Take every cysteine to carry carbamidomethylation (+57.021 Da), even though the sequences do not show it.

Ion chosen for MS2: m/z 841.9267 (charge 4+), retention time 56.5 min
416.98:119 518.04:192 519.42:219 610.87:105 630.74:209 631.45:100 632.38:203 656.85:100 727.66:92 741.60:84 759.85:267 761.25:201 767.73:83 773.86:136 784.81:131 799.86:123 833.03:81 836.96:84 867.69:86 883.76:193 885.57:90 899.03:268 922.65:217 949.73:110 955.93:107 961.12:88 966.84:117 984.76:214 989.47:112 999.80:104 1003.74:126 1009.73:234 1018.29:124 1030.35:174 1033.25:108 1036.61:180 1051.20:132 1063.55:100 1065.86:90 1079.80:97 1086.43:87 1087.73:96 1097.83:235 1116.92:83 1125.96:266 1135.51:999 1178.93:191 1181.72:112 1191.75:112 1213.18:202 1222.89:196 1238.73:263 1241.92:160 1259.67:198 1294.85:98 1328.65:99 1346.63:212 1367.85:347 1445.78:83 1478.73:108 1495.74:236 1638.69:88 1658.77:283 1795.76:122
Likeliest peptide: AKKDNVAGVTLPVFEHYQEGGDSYELTGLAR
Estimated confidence: secure
Molecular formula: C149H230N40O49
Precursor error: +1.2 ppm
Explained intensity: 38%
Backbone bonds with an ion: 15 of 30
Protein match: V-type proton ATPase subunit D (ATP6V1D, A0ABM5F9Z5)
Position in protein: 96-126
Order not shown by the fragments: A1-A7, G8-V9, F14-H16, G21-D22, L26-R31
Peak identities:
ion	m/z
y6	630.74
b7	727.66
y7-H2O	741.60
y7	759.85
b9	883.76
y8	922.65
b10	984.76
b18²⁺	999.80
y9	1009.73
y18²⁺	1036.61
b11-H2O	1079.80
y19²⁺	1086.43
b11	1097.83
b22²⁺	1178.93
y11	1181.72
y12	1238.73
y22²⁺	1241.92
b24-H2O²⁺	1294.85
y13	1367.85
y14	1495.74
y30-H2O²⁺	1638.69
y15	1658.77

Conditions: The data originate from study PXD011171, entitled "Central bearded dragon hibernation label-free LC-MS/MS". Origin (species): Pogona vitticeps. Protease used: trypsin. Run on Orbitrap Fusion Lumos. Fragment m/z values are accurate only to about 0.5.